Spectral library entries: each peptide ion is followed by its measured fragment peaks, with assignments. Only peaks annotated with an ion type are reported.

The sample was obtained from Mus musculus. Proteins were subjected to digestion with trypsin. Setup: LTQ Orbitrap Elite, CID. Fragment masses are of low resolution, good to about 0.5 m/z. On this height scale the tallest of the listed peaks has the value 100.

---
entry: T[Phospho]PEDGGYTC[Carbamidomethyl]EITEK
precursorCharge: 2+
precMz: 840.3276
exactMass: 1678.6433
peak_mz: [539.14, 701.38, 749.95, 782.15, 791.48, 880.40]
ab: [1, 2, 4, 8, 100, 3]
label: ["b6-H3PO4", "y12 2+", "y13 2+", "b7-H2O", "p-H3PO4 2+", "y7"]
Confidence in the match: 99%

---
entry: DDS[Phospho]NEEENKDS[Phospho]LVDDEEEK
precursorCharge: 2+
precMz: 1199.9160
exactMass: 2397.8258
peak_mz: [534.23, 649.16, 764.18, 801.27, 863.28, 1001.56, 1035.81, 1093.57, 1142.05, 1151.04, 1256.45, 1258.46, 1500.44, 1537.40, 1635.38, 1636.49, 1750.51]
ab: [2, 6, 7, 2, 3, 7, 5, 12, 32, 100, 3, 3, 2, 2, 3, 2, 3]
label: ["y4", "y5", "y6", "b7-H3PO4", "y7", "y16 2+", "y17-H3PO4 2+", "y18-H3PO4 2+", "y18 2+", "p-H3PO4 2+", "b10", "y10", "y12", "b13-H3PO4", "b13", "b13 isotope", "b14"]
Confidence in the match: 99%

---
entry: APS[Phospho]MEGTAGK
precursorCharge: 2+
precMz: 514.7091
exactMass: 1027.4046
peak_mz: [369.14, 381.71, 433.18, 465.79, 479.25, 505.84, 596.03, 693.21, 762.29]
ab: [5, 14, 8, 100, 46, 61, 5, 5, 8]
label: ["b4-H3PO4", "y8-H3PO4 2+", "y5", "p-H3PO4 2+", "y9 2+", "p-H2O 2+", "b5", "y7", "y8-H3PO4"]
Confidence in the match: 99%

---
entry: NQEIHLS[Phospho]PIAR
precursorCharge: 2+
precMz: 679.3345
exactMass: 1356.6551
peak_mz: [372.07, 456.22, 558.35, 622.35, 630.46, 670.61, 735.29, 804.32, 805.34, 873.40, 986.48]
ab: [3, 10, 2, 11, 100, 19, 5, 8, 5, 7, 2]
label: ["b3", "y4", "y9 2+", "b5 or y10 2+", "p-H3PO4 2+", "p-H2O 2+", "b6", "b7-H3PO4", "b7-H3PO4 isotope", "y7", "y8"]
Confidence in the match: 99%

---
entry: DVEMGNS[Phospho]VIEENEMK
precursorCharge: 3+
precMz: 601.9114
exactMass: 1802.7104
peak_mz: [390.32, 446.86, 513.36, 529.03, 531.05, 650.27, 665.47, 731.10, 763.99, 779.32, 780.34, 795.47, 814.36, 815.30, 829.44, 892.36, 912.22]
ab: [33, 81, 100, 17, 19, 27, 23, 36, 31, 95, 37, 84, 32, 17, 25, 18, 35]
label: ["y6 2+ or y3-NH3", "y7 2+", "b9 2+", "b10-H3PO4 2+", "y9-H3PO4 2+", "y5", "y11 2+", "y12 2+", "b13 2+", "y6", "y6 isotope", "y13 2+", "b8-H3PO4", "b8-H3PO4 isotope", "b14 2+", "y7", "b8"]
Confidence in the match: 99%